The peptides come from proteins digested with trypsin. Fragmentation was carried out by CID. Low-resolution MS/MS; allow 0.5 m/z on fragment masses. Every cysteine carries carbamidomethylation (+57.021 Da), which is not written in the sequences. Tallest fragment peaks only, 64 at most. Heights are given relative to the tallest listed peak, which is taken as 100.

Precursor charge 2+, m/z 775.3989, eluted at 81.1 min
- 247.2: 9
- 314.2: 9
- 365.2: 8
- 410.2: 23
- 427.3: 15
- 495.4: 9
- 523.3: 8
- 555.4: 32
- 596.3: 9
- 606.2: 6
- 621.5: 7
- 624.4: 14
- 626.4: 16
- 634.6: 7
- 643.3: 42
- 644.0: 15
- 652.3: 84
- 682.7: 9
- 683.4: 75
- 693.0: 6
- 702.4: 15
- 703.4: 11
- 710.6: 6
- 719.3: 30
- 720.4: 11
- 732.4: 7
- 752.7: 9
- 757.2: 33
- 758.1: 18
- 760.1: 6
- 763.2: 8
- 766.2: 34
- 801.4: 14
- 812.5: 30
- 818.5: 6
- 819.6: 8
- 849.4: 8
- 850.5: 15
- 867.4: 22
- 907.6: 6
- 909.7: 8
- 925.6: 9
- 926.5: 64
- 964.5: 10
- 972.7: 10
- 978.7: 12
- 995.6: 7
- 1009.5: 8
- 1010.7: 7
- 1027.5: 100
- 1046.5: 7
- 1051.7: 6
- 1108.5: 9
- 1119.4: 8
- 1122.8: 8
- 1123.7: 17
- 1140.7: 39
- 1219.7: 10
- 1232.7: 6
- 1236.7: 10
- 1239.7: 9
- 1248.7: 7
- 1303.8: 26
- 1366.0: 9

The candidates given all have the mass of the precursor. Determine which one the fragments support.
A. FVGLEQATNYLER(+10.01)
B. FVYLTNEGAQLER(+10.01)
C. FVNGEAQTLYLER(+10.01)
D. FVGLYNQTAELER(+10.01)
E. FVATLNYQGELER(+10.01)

Which one? B, FVYLTNEGAQLER(+10.01).

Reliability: 99%
Peaks accounted for:
- b(2), 247.2
- y(2), 314.2
- b(3), 410.2
- y(3), 427.3
- a(4), 495.4
- b(4), 523.3
- y(4), 555.4
- a(5), 596.3
- b(5), 624.4
- y(5), 626.4
- y(11)-H2O^2, 643.3
- y(11)^2, 652.3
- y(6), 683.4
- y(12)-H2O^2, 693.0
- a(6), 710.6
- prec-H2O^2, 766.2
- y(7), 812.5
- b(7)-H2O, 849.4
- b(7)-NH3, 850.5
- b(7), 867.4
- b(8)-NH3, 907.6
- y(8), 926.5
- b(9), 995.6
- y(9)-H2O, 1009.5
- y(9), 1027.5
- y(10), 1140.7
- b(11)-NH3, 1219.7
- b(11), 1236.7
- y(11), 1303.8